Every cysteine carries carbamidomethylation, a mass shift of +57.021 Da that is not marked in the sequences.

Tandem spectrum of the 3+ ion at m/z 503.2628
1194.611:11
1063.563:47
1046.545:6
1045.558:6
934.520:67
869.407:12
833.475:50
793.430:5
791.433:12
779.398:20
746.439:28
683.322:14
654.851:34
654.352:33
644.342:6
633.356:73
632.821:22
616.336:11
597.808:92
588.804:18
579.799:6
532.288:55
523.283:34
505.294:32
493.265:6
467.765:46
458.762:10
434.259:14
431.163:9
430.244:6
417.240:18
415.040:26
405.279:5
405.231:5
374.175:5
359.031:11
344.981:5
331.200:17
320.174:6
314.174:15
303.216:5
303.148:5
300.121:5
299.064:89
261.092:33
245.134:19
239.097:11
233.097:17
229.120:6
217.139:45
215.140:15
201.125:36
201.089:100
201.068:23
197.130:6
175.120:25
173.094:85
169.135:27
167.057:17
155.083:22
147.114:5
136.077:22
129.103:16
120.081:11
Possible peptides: {"AEIMETSIQAMKR": "confident, 99%"}
Modified residues: none
Elemental formula: C62H110N18O21S2
Theoretical neutral mass: 1506.7534 Da
Mass error: +8.7 ppm
Matched intensity: 69%
Species: Homo sapiens
Assigned peaks:
201.089  b2
597.808  y10^2
173.094  a2
633.356  y5
934.520  y8
532.288  y9^2
833.475  y7
1063.563  y9
467.765  y8^2
217.139  int IM-CO
201.125  int SI
654.851  y11^2 13C
523.283  y9-H2O^2
261.092  int ME
654.352  y11^2
505.294  y4
746.439  y6
175.120  y1
245.134  int IM
417.240  y7^2
588.804  y10-H2O^2
233.097  int ME-CO
314.174  b3
434.259  y3
1194.611  y10
458.762  y8-H2O^2
1046.545  y9-NH3
1045.558  y9-H2O
374.175  int EIM
303.216  y2

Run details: This sample is of Homo sapiens origin. These are HCD spectra.